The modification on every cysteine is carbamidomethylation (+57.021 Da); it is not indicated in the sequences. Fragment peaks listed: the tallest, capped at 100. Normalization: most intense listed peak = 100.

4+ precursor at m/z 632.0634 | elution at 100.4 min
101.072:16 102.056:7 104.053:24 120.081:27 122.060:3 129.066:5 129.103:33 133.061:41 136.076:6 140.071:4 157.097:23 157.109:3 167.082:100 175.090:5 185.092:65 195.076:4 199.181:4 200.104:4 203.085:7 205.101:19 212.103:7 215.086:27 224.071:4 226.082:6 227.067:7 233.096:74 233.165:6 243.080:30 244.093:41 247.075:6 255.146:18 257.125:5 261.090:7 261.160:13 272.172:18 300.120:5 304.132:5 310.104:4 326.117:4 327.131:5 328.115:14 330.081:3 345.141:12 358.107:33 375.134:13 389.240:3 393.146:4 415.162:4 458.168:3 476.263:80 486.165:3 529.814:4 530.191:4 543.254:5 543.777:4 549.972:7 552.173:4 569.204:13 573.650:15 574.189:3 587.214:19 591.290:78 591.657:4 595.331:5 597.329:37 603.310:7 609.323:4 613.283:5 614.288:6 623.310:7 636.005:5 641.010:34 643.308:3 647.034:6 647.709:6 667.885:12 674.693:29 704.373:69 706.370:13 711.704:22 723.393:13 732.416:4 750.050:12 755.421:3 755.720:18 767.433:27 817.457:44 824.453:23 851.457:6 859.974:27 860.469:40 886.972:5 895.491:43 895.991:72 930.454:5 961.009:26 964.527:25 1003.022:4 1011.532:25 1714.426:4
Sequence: EMDQTMAANAQKNKFLIDGFPR (secure)
Bonds covered: 14 of 21
From protein: UMP-CMP kinase (CMPK1, P30085)
Residues: 75-96
Protein's organism: Homo sapiens
Matched peaks: 272.172 y2 +PR, 476.263 y4 +GF, 591.290 y5 +D, 704.373 y6 +I, 817.457 y7 +L, 964.527 y8 +F, 667.885 y11++ +KNK, 767.433 y13++ +AQ, 824.453 y14++ +N, 549.972 y14+++, 859.974 y15++ +A, 573.650 y15+++, 895.491 y16++ +A, 597.329 y16+++, 961.009 y17++ +M, 641.010 y17+++, 1011.532 y18++ +T, 674.693 y18+++, 755.720 y20+++ +DQ, 261.090 b2 +EM, 157.109 y1-H2O, 255.146 y2-NH3, 723.393 y12-NH3++, 851.457 y15-NH3++, 886.972 y16-NH3++, 1003.022 y18-NH3++, 243.080 b2-H2O, 358.107 b3-H2O, 486.165 b4-H2O, 587.214 b5-H2O, 102.056 a1, 233.096 a2, 175.090 internal MA-CO, 200.104 internal AQ, 203.085 internal MA, 233.165 internal FL-CO, 244.093 internal DQ, 247.075 internal MD, 257.125 internal AAN, 261.160 internal FL, 304.132 internal TMA, 327.131 internal DQT-H2O, 345.141 internal DQT, 375.134 internal MDQ, 101.072 imm. Q, 104.053 imm. M, 120.081 imm. F, 860.469 y15++ iso1, 895.991 y16++ iso1

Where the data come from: Organism: Homo sapiens. Sample conditions: strain: K562; material: cytoplasmic fraction; extract: total protein; method: nanoLC-MS/MS Q Exactive Plus, data-dependent. The digest was prepared with trypsin. Fragmentation method: HCD.